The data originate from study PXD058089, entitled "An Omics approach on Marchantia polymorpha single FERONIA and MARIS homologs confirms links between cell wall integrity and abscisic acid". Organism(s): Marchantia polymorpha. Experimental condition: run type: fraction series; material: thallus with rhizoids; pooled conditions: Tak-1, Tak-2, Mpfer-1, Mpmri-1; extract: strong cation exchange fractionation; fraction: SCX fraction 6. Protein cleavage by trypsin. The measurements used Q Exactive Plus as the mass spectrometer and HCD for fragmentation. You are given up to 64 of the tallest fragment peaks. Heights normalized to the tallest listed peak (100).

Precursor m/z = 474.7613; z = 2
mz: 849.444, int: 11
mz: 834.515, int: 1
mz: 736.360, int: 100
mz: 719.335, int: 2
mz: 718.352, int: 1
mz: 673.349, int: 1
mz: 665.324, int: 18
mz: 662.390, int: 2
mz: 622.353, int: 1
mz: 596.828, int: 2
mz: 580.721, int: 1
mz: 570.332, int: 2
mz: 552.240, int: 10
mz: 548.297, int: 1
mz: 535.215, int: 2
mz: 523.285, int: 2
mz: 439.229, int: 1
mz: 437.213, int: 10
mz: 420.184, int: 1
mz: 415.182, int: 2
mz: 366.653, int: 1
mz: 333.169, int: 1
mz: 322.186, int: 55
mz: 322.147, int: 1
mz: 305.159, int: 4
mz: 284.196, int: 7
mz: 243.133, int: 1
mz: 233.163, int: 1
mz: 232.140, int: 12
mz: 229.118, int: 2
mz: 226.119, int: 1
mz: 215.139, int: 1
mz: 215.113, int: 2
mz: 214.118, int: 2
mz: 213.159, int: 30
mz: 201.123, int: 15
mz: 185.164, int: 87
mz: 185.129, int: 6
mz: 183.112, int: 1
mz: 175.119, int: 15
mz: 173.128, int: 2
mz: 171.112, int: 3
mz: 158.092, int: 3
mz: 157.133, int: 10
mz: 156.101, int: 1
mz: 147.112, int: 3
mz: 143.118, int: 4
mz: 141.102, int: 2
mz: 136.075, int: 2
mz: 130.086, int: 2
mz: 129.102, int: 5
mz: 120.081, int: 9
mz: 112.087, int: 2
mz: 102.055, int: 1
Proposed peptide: VIALDDFR (confidence 99%)
Calculated mass: 947.5076 Da; Matched intensity: 86%; Cleavages seen: 7 of 7; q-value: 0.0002; Order not fixed by the main ion series: none
Interpreted peaks: 736.360 y6; 185.164 a2; 322.186 y2; 213.159 b2; 665.324 y5; 201.123 internal-LD-CO; 175.119 y1; 849.444 y7; 552.240 y4; 437.213 y3; 157.133 internal-IA-CO; 120.081 F immonium; 284.196 b3; 185.129 internal-IA; 305.159 y2-NH3; 158.092 y1-NH3; 229.118 internal-LD; 415.182 internal-ALDD; 112.087 R-NH3 immonium; 535.215 y4-NH3; 719.335 y6-NH3; 333.169 y5++; 420.184 y3-NH3; 718.352 y6-H2O